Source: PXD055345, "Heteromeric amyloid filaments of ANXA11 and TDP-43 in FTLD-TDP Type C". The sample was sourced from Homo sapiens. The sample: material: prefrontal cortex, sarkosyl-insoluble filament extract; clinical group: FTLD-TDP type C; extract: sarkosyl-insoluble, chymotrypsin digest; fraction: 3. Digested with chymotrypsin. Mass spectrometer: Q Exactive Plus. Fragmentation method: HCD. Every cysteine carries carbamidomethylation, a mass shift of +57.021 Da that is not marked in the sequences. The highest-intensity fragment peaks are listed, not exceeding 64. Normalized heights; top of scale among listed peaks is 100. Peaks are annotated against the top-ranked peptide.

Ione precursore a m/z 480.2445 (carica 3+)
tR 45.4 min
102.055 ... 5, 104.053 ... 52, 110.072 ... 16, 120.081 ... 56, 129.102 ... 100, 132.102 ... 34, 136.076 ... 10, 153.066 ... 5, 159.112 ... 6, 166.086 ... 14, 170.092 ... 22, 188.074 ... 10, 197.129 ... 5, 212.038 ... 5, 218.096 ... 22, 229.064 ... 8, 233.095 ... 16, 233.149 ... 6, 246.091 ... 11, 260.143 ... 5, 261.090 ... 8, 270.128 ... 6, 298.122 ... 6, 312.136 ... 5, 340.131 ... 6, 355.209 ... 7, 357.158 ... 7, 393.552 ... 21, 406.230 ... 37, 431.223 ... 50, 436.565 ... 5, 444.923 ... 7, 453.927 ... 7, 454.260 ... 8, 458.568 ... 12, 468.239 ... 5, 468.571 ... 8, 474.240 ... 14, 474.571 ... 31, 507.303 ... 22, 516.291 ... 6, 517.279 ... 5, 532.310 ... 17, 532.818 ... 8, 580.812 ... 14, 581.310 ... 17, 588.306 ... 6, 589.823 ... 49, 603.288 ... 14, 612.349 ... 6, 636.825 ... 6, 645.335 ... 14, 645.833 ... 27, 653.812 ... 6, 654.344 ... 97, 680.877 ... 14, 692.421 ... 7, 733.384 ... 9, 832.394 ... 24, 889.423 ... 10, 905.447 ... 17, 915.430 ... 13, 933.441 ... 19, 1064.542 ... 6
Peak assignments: y1+ +F at 166.086, y4+ +KRG at 507.303, y6+ +GK at 692.421, y8++ +QS at 454.260, y9++ +R at 532.310, y9+++ at 355.209, y10++ +D at 589.823, y10+++ at 393.552, y11++ +E at 654.344, y11+++ at 436.565, b2+ +ME at 261.090, y10-H2O++ at 580.812, y10-NH3++ at 581.310, y11-H2O++ at 645.335, y11-NH3++ at 645.833, a2+ at 233.095, prec-H2O+++ at 474.240, prec-NH3+++ at 474.571, imm E at 102.055, imm M at 104.053, imm F at 120.081
Peptide matches:
  MEDRQSGKKRGF, probability 99%
Modifications: none
Error: -2.1 ppm
Intensity explained: 46%
Bonds covered: 7 of 11
From protein: Heterogeneous nuclear ribonucleoprotein A3 (HNRNPA3, P51991)
Taxon: Homo sapiens
Neutral mass: 1437.712 Da